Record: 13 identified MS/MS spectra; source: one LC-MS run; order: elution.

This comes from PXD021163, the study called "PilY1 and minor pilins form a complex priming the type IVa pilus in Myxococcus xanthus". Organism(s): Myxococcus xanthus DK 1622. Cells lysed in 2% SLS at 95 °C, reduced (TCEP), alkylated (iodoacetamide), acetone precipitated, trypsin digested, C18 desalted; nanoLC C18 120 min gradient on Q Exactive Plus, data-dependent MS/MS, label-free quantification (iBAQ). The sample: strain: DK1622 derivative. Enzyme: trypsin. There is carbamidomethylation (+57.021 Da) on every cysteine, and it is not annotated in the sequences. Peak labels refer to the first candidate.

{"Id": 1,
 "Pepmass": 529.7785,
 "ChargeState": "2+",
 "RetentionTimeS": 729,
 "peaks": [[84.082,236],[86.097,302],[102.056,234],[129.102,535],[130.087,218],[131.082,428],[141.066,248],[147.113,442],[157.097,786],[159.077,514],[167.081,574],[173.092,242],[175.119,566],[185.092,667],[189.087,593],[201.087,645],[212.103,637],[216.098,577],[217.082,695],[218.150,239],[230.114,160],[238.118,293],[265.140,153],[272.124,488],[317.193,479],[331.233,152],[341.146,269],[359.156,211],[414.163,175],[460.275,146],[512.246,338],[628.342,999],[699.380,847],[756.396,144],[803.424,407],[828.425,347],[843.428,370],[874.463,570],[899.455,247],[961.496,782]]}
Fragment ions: 147.11 = y1; 218.15 = y2; 331.23 = y3; 460.28 = y4; 803.42 = y8; 874.46 = y9; 961.50 = y10; 185.09 = b2; 129.10 = y1-H2O; 130.09 = y1-NH3; 167.08 = b2-H2O; 238.12 = b3-H2O; 157.10 = a2; 216.10 = internal-SAG; 84.08 = imm K-NH3; 86.10 = imm L/I; 102.06 = imm E
Top candidate: PSAGSQAELAK, 99%

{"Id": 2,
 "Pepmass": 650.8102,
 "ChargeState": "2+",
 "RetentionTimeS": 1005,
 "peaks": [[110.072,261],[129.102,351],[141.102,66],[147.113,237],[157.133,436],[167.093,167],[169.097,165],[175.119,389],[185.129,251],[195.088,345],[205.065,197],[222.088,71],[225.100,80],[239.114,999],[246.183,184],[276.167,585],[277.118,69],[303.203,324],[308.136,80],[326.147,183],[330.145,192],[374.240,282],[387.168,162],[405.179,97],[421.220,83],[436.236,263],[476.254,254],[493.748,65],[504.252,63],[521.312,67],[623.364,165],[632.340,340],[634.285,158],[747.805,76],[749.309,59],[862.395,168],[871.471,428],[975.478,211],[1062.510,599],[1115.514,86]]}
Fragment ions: 175.12 = y1; 276.17 = y2; 634.29 = y5; 749.31 = y6; 862.40 = y7; 975.48 = y8; 1062.51 = y9; 239.11 = b2; 326.15 = b3; 308.14 = b3-H2O; 421.22 = b4-H2O; 225.10 = internal-HS; 110.07 = imm H
Top candidate: THSLIN[Deamidated]NEDTR, 95%

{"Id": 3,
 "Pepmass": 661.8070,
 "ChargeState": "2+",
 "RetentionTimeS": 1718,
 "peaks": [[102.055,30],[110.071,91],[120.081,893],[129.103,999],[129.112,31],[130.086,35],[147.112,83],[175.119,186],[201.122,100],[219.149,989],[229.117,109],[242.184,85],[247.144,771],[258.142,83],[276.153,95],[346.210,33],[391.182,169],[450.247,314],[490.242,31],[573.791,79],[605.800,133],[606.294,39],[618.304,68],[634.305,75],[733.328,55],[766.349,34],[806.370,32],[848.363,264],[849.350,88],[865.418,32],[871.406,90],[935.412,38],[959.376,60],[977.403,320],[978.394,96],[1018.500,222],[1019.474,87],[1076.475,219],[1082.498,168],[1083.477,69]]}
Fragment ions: 147.11 = y1; 276.15 = y2; 391.18 = y3; 490.24 = y4; 618.30 = y5; 733.33 = y6; 848.36 = y7; 977.40 = y8; 1076.48 = y9; 247.14 = b2; 346.21 = b3; 129.10 = y1-H2O; 130.09 = y1-NH3; 258.14 = y2-H2O; 959.38 = y8-H2O; 219.15 = a2; 201.12 = internal-VE-CO; 229.12 = internal-VE; 102.06 = imm E; 120.08 = imm F
Top candidate: VFVEN[Deamidated]DQVDEK, 99%

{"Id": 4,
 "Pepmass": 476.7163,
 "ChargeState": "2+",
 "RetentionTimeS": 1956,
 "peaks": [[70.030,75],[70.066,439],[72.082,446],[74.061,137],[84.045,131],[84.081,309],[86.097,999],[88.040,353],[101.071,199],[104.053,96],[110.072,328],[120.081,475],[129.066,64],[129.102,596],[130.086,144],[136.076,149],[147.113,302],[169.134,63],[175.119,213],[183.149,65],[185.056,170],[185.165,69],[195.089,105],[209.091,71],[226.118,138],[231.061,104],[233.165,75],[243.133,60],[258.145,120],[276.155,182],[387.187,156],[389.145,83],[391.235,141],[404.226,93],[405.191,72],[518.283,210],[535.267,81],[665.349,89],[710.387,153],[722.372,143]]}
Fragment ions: 147.11 = y1; 276.16 = y2; 518.28 = y4; 665.35 = y5; 722.37 = y6; 231.06 = b2; 129.10 = y1-H2O; 130.09 = y1-NH3; 258.15 = y2-H2O; 387.19 = y3-H2O; 88.04 = a1; 243.13 = internal-LE; 84.05 = imm E-H2O; 84.08 = imm K-NH3; 86.10 = imm L/I; 120.08 = imm F
Top candidate: DN[Deamidated]GFLEEK, 98%

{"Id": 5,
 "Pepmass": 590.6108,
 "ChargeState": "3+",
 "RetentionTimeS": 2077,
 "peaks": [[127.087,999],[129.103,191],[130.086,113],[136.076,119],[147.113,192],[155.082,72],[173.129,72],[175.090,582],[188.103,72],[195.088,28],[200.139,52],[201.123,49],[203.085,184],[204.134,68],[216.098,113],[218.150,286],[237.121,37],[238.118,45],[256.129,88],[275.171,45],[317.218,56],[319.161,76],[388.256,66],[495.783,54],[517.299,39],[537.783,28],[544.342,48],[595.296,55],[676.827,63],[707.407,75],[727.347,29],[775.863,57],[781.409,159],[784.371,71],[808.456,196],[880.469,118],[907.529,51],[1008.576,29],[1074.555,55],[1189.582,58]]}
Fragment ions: 147.11 = y1; 218.15 = y2; 317.22 = y3; 388.26 = y4; 517.30 = y5; 781.41 = y7; 880.47 = y8; 1074.56 = y10; 537.78 = y10^2+; 1189.58 = y11; 595.30 = y11^2+; 676.83 = y12^2+; 727.35 = y13^2+; 784.37 = y14^2+; 203.09 = b2; 129.10 = y1-H2O; 130.09 = y1-NH3; 200.14 = y2-H2O; 201.12 = y2-NH3; 775.86 = y14-NH3^2+; 175.09 = a2; 188.10 = internal-NT-CO; 195.09 = internal-GH; 216.10 = internal-NT; 136.08 = imm Y
Top candidate: AMNTYN[Deamidated]GHVTYEAVAK, 99%

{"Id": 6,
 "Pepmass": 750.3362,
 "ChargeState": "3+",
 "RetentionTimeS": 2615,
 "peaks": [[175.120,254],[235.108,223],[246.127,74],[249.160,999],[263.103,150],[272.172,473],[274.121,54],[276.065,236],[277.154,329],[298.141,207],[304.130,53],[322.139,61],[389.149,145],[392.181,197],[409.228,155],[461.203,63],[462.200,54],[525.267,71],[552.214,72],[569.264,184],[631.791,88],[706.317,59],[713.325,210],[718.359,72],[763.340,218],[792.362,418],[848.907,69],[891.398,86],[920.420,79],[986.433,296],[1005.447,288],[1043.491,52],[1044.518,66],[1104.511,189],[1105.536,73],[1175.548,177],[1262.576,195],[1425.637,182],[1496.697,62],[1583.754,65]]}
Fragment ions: 175.12 = y1; 272.17 = y2; 409.23 = y3; 569.26 = y4; 706.32 = y5; 763.34 = y6; 891.40 = y7; 1005.45 = y8; 1104.51 = y9; 1175.55 = y10; 1262.58 = y11; 631.79 = y11^2+; 1425.64 = y12; 713.33 = y12^2+; 1496.70 = y13; 792.36 = y14^2+; 848.91 = y15^2+; 277.15 = b2; 392.18 = b3; 552.21 = b4; 986.43 = b8; 920.42 = y16-NH3^2+; 249.16 = a2; 235.11 = internal-AY; 246.13 = internal-CL-CO; 274.12 = internal-CL; 276.07 = internal-DC; 304.13 = internal-SAY-H2O; 322.14 = internal-SAY; 389.15 = internal-LDC
Top candidate: YLDCLSAYSAVNQGHCHPR at M+1, 99%

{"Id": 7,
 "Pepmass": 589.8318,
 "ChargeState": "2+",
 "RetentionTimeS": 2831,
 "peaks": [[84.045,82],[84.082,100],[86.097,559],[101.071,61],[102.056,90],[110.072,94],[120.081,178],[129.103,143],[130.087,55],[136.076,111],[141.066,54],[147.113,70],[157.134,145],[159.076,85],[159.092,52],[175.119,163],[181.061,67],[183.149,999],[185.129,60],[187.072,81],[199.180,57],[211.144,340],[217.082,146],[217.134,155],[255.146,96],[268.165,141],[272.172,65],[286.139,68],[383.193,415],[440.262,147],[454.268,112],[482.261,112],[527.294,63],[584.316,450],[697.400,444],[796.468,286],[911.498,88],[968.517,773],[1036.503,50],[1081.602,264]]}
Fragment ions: 175.12 = y1; 272.17 = y2; 440.26 = y4; 527.29 = y5; 584.32 = y6; 697.40 = y7; 796.47 = y8; 911.50 = y9; 968.52 = y10; 1081.60 = y11; 211.14 = b2; 268.17 = b3; 383.19 = b4; 482.26 = b5; 255.15 = y2-NH3; 183.15 = a2; 454.27 = a5; 286.14 = internal-LGD; 86.10 = imm L/I
Top candidate: PLGDVLGSPAPR, 99%

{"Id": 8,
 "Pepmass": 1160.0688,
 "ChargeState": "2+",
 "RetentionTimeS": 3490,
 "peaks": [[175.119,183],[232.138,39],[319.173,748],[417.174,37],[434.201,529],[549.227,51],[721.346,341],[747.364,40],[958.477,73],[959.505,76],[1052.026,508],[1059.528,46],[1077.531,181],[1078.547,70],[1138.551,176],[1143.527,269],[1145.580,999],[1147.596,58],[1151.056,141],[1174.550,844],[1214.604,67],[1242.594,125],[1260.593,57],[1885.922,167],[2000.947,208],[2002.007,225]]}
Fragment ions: 175.12 = y1; 232.14 = y2; 319.17 = y3; 434.20 = y4; 549.23 = y5; 747.36 = y7; 959.51 = y9; 1145.58 = y11; 1260.59 = y12; 1052.03 = y20^2+; 1059.53 = b10; 1174.55 = b11; 1885.92 = b18; 2000.95 = b19; 417.17 = y4-NH3; 1242.59 = y12-H2O; 1151.06 = p-H2O^2+
Top candidate: TDGTLVAMNRN[Deamidated]GEIVVVDDSGR, 90%

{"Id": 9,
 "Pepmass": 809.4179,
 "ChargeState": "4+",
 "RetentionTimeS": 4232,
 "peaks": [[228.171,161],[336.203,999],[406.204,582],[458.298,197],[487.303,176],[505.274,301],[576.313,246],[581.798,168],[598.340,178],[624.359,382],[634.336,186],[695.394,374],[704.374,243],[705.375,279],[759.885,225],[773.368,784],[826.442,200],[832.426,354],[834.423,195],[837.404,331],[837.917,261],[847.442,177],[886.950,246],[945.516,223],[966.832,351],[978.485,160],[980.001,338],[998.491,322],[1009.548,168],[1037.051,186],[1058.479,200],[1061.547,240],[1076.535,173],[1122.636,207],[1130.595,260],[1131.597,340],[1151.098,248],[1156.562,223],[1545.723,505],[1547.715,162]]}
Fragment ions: 487.30 = y4; 624.36 = y5; 695.39 = y6; 826.44 = y7; 1156.56 = y10; 1545.72 = y13; 773.37 = y13^2+; 837.40 = y14^2+; 886.95 = y15^2+; 980.00 = y17^2+; 1151.10 = y21^2+; 966.83 = y27^3+; 336.20 = b3; 834.42 = b8; 1061.55 = b11; 581.80 = b12^2+; 228.17 = internal-VK
Top candidate: VVHPEGQSVGATLSVVKPYEGSWMAHQLAR at M+1, 90%

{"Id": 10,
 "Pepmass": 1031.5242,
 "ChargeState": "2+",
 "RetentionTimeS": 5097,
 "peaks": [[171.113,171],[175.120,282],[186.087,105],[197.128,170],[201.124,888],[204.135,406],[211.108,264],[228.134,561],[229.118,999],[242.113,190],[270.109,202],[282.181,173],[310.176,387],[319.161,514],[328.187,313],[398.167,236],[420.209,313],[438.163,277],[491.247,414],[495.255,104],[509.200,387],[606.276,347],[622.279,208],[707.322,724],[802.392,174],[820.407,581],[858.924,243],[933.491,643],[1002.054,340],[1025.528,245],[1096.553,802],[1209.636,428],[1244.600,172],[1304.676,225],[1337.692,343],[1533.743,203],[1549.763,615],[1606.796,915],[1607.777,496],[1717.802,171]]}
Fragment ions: 204.14 = y2; 319.16 = y3; 420.21 = y4; 491.25 = y5; 606.28 = y6; 707.32 = y7; 820.41 = y8; 933.49 = y9; 1096.55 = y10; 1209.64 = y11; 1337.69 = y13; 1549.76 = y15; 1606.80 = y16; 229.12 = b2; 328.19 = b3; 802.39 = y8-H2O; 858.92 = y17-H2O^2+; 211.11 = b2-H2O; 310.18 = b3-H2O; 495.26 = b5-H2O; 201.12 = a2; 186.09 = internal-QG; 228.13 = internal-VQ; 270.11 = internal-GPD; 398.17 = internal-QGPD
Top candidate: EVVQGPDGALYLLTDATN[Deamidated]GK, 99%

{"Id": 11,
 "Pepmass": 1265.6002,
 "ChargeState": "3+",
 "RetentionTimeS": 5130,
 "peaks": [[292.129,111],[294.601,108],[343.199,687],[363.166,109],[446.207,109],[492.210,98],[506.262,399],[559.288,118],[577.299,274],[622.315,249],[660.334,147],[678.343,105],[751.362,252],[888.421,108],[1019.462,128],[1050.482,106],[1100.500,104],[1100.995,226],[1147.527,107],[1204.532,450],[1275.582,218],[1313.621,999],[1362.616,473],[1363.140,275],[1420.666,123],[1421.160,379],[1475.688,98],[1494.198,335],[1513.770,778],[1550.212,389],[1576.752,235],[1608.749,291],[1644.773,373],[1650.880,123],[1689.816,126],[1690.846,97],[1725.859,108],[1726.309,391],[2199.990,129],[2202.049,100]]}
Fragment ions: 622.32 = y6; 751.36 = y7; 888.42 = y8; 1019.46 = y9; 1147.53 = y11; 1204.53 = y12; 1275.58 = y13; 1362.62 = y14; 1475.69 = y15; 1576.75 = y16; 1689.82 = y17; 2199.99 = y21; 1100.50 = y21^2+; 1313.62 = y25^2+; 1363.14 = y26^2+; 1420.67 = y27^2+; 1494.20 = y28^2+; 1608.75 = y30^2+; 343.20 = b3; 506.26 = b4; 577.30 = b5; 678.34 = b6; 559.29 = b5-H2O; 660.33 = b6-H2O; 1050.48 = b9-H2O; 292.13 = internal-QY; 363.17 = internal-QYA; 492.21 = internal-TQFD; 1101.00 = y21^2+ M+1; 1421.16 = y27^2+ M+1
Top candidate: TLQYATQFDVPVMVHEEDLTLSAGGAMHEGTTSTR at M+2, 95%

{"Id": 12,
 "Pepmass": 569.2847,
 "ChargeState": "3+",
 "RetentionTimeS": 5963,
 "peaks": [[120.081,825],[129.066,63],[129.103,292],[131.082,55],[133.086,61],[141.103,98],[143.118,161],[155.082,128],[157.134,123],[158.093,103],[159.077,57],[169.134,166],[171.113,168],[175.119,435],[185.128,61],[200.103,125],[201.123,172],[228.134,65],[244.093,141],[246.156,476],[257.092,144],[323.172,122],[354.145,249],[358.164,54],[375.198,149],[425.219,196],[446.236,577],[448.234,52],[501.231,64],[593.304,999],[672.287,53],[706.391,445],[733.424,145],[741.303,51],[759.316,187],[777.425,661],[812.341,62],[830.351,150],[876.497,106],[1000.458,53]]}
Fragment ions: 175.12 = y1; 246.16 = y2; 375.20 = y3; 446.24 = y4; 593.30 = y5; 706.39 = y6; 777.43 = y7; 876.50 = y8; 159.08 = b2; 501.23 = b6; 759.32 = b8; 830.35 = b9; 1000.46 = b11; 158.09 = y1-NH3; 741.30 = b8-H2O; 812.34 = b9-H2O; 131.08 = a2; 129.07 = internal-GA; 143.12 = internal-AV-CO; 157.13 = internal-AL-CO; 171.11 = internal-AV; 185.13 = internal-AL; 228.13 = internal-GAV; 244.09 = internal-N[Deamidated]GA; 358.16 = internal-VEE; 120.08 = imm F
Top candidate: ASN[Deamidated]GAVEEAVALFAEAR, 95%

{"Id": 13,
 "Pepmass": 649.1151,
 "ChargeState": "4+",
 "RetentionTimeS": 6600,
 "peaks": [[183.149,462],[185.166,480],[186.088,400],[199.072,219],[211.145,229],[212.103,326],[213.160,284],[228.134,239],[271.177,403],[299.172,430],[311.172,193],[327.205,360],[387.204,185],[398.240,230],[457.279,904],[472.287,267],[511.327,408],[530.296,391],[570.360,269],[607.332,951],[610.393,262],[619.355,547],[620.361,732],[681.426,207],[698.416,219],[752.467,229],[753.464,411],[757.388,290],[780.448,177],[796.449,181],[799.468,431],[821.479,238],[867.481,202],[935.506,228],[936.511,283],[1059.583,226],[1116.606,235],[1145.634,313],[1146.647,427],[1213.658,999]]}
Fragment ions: 457.28 = y4; 570.36 = y5; 698.42 = y6; 799.47 = y7; 1059.58 = y9; 530.30 = y9^2+; 1116.61 = y10; 1213.66 = y11; 607.33 = y11^2+; 213.16 = b2; 327.21 = b3; 511.33 = b5; 610.39 = b6; 681.43 = b7; 752.47 = b8; 185.17 = a2; 183.15 = internal-LP-CO; 186.09 = internal-GGA; 211.15 = internal-LP; 212.10 = internal-PN; 228.13 = internal-NL; 299.17 = internal-NLA; 311.17 = internal-PNV; 398.24 = internal-VNLA; 753.46 = b8 M+1
Top candidate: LVNLAVAASELGGALPGPYTQLPNVK at M+1, 99%